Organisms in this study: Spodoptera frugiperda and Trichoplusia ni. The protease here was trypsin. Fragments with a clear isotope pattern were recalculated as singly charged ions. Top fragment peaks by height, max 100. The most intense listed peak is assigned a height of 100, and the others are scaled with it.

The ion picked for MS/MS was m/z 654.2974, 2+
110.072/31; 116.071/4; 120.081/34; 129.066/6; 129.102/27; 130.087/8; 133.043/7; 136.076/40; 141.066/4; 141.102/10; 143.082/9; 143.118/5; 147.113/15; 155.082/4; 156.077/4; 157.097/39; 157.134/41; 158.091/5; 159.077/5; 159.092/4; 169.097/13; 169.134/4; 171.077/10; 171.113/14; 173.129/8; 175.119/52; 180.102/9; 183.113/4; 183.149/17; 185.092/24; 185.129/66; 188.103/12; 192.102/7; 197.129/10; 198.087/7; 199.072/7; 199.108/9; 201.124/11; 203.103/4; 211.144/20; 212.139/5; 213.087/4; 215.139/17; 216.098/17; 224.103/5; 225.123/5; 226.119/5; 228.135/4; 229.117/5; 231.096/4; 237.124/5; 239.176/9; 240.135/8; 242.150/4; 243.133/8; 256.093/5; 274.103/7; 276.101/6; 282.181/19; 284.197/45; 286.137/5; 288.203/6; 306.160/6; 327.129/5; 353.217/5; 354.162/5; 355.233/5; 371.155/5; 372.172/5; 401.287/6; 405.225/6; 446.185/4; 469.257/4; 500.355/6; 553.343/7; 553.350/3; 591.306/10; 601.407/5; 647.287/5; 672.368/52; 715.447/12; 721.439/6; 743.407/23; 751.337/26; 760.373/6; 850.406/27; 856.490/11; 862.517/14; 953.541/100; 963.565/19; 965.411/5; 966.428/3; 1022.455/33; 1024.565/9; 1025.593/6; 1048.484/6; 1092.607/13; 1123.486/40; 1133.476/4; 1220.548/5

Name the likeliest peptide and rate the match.
1) SPTGDVC[Carbamidomethyl]WVMR, 0.99

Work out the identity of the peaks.
imm. C(cam) (133.043); a2 (157.097); y1-NH3 (158.091); imm. W (159.092); y1 (175.119); b2 (185.092); TGD-H2O internal (256.093); TGD internal (274.103); b3 (286.137); y2 (306.160); PTGD internal (371.155); y3 (405.225); VC[Carbamidomethyl]W internal (446.185); y4 (591.306); y5 (751.337); y6 (850.406); y8 (1022.455); b10 (1133.476); y10 (1220.548)

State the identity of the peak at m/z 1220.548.
m/z 1220.548: y10, the last 10 residues (PTGDVCWVMR), charge 1+.

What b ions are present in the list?
b2, b3 and b10.